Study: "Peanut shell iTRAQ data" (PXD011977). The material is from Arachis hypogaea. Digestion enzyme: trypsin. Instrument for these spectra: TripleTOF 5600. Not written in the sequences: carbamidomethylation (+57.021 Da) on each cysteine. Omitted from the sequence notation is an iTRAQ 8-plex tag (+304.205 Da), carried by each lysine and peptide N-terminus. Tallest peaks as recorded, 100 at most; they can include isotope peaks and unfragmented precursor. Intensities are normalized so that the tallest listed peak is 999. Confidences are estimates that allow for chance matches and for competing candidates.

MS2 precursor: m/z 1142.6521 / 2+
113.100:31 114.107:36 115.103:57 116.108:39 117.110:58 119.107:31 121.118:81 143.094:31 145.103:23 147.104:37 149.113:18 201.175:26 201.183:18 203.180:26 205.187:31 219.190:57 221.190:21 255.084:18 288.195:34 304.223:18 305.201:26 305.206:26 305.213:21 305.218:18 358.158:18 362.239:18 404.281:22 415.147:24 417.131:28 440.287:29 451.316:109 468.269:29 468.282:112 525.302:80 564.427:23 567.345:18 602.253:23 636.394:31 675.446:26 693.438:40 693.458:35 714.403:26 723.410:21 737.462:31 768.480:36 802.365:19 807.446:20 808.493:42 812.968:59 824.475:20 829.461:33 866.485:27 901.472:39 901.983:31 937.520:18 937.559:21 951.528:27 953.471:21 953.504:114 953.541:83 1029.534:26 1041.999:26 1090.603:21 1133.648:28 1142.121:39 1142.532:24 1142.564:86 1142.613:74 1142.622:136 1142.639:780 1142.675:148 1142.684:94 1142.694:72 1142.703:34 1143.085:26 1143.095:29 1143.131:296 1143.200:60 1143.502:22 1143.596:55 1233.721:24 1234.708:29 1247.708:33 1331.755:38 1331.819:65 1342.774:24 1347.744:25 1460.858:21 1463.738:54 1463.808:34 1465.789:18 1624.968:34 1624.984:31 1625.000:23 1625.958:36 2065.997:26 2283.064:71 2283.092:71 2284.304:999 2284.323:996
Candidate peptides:
1) YGPTTEPLAIEDEIK | very likely, 90%
Mods: only the fixed ones; Formula: C89[13C]14H166N22[15N]2O33; Intensity explained: 26%; Bonds covered: 8 of 14; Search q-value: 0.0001; Measured neutral mass: 2283.290 Da; Order not shown by the fragments: P3-T4, T5-E6, L8-I10, E11-D12, E13-I14
Fragment assignments: reporter (114.107) | reporter (115.103) | reporter (116.108) | reporter (117.110) | reporter (119.107) | reporter (121.118) | cleaved tag (305.213) | a1 (440.287) | y1 (451.316) | b1 (468.282) | b2 (525.302) | y3-H2O (675.446) | y3 (693.438) | b4 (723.410) | y5 (937.520) | b6 (953.504) | precursor-H2O²⁺ (1133.648) | precursor²⁺ (1142.639) | y8 (1234.708) | y9 (1331.755) | b10 (1347.744)